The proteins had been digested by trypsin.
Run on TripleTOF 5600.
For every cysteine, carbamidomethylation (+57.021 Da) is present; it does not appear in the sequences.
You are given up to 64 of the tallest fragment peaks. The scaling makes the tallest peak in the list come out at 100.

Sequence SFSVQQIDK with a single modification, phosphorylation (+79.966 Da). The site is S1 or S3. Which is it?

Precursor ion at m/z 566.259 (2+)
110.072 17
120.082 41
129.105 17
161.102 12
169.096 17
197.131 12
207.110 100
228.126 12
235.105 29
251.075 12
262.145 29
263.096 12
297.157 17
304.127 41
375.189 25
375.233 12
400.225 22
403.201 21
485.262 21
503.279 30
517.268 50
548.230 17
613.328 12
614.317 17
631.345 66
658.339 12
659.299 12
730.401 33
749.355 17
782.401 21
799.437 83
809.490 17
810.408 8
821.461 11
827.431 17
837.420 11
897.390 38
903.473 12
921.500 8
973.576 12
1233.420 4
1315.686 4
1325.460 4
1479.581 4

The modification is on S3: SFS(+79.97)VQQIDK. What is seen for b(2) at 235.105 and y(7) at 897.390 fits S3 and does not fit S1.

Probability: 99%
Assignments:
- 207.11: a(2)
- 799.44: y(7)-H3PO4
- 631.35: y(5)
- 517.27: prec-H3PO4^2
- 120.08: imm F
- 304.13: b(3)-H3PO4
- 897.39: y(7)
- 730.40: y(6)
- 503.28: y(4)
- 235.11: b(2)
- 262.15: y(2)
- 400.23: y(7)-H3PO4^2
- 403.20: b(4)-H3PO4
- 485.26: y(4)-H2O
- 614.32: y(5)-NH3
- 613.33: y(5)-H2O
- 659.30: b(6)-H3PO4